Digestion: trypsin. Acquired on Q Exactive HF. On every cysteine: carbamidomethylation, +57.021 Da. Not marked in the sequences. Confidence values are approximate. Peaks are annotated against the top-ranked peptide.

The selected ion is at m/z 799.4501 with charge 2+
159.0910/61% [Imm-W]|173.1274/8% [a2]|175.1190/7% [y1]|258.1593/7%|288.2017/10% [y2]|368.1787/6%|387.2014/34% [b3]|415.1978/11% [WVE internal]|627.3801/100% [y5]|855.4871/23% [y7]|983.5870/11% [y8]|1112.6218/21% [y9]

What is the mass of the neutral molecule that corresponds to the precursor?
The expression (m/z − 1.00728) × 2 evaluates to 1596.886 Da.

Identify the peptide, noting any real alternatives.
SLWVEKIDPIELR
Assignment confidence: 99%
Runners-up: none close

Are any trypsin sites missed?
1 in total, after K6.